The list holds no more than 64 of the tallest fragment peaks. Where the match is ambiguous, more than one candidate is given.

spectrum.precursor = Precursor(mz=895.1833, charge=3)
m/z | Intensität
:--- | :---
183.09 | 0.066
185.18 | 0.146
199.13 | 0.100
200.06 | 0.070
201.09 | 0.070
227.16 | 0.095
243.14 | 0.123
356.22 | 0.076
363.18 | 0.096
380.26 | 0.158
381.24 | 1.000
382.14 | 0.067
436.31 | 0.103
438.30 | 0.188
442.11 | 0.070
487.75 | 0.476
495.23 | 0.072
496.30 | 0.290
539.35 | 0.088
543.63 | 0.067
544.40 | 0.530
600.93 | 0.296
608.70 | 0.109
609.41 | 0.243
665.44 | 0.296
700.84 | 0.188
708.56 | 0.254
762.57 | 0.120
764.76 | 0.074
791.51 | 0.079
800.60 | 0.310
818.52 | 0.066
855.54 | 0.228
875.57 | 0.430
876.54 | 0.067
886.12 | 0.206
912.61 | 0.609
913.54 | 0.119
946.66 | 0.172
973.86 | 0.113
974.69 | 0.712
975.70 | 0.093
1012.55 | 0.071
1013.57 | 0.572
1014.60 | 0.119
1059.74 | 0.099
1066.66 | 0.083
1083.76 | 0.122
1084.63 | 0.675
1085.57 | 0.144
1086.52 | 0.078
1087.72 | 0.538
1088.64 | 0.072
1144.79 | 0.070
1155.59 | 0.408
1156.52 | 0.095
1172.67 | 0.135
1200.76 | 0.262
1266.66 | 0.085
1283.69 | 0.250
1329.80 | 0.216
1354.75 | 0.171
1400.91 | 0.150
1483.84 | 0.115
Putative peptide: GVLR[Label:13C(6)15N(4)]PGTALVLLEAQAATGFVIDPVR[Label:13C(6)15N(4)]
Estimated confidence: 99%
Molecular formula: C109[13C]12H203N25[15N]8O34
Error: -2.0 ppm
Matched intensity: 84%
Cleavages seen: 18 of 25
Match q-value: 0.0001
Protein match: Epiplakin (EPPK1, P58107)
Precursor neutral mass: 2682.528 Da
Residues the ladder does not order: G1-R4, P5-A8, P24-V25
Fragment matches: 185.18: y1+, 363.18: y3-H2O+, 381.24: y3+, 382.14: y3+ M+1, 436.31: b4+, 438.30: b9++, 487.75: b10++, 496.30: y4+, 544.40: b11++, 600.93: b12++, 609.41: y5+, 665.44: b13++, 700.84: b14++, 708.56: y6+, 762.57: b8+, 791.51: b16-H2O++, 800.60: b16++, 855.54: y7+, 875.57: b9+, 876.54: b9+ M+1, 912.61: y8+, 913.54: y8+ M+1, 946.66: a10+, 974.69: b10+, 975.70: b10+ M+1, 1013.57: y9+, 1014.60: y9+ M+1, 1059.74: a11+, 1066.66: y10-H2O+, 1084.63: y10+, 1085.57: y10+ M+1, 1087.72: b11+, 1088.64: b11+ M+1, 1155.59: y11+, 1156.52: y11+ M+1, 1200.76: b12+ or b24++, 1266.66: y12-NH3+, 1283.69: y12+, 1329.80: b13+, 1354.75: y13+, 1400.91: b14+, 1483.84: y14+

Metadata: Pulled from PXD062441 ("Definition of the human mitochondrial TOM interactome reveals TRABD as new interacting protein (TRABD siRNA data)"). Sample origin: Homo sapiens. Sample conditions: strain: HEK293 Flp-In T-REx; material: whole cell lysate; medium: SILAC DMEM high glucose with 10% dialyzed FBS; time: 72 h after siRNA transfection; silac mix: TRABD siRNA versus non-targeting siRNA. Digested with trypsin. Data were collected with HCD fragmentation on Orbitrap Ascend. Expect fragment mass errors of up to 0.5 m/z.